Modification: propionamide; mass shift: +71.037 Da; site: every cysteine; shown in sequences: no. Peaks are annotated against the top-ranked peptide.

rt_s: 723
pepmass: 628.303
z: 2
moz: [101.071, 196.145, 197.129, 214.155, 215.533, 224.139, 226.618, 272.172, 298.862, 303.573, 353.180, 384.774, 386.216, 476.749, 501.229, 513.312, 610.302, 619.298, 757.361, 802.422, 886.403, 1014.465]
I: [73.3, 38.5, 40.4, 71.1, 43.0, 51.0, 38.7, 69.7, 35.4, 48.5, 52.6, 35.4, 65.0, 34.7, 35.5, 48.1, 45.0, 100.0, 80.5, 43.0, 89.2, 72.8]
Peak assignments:
* 272.172 = y2 +PR
* 386.216 = y3 +N
* 757.361 = y6 +QQD
* 886.403 = y7 +E
* 1014.465 = y8 +Q
* 224.139 = b2-H2O
* 353.180 = b3-NH3
* 101.071 = a1
* 214.155 = a2
* 619.298 = precursor-H2O++
Suggested sequence: QLQEQQDNPR (secure)
Explained intensity: 60%
Bonds covered: 5 of 9
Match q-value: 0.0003
Measured neutral mass: 1254.591 Da

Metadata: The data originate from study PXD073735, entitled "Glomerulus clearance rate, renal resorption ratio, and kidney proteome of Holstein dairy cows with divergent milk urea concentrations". Sample: Bos taurus. Conditions of this sample: strain: German Holstein; material: kidney cortex and medulla; medium: total mixed ration, 15% crude protein. Protease for the digest: trypsin. The data come from Q Exactive HF.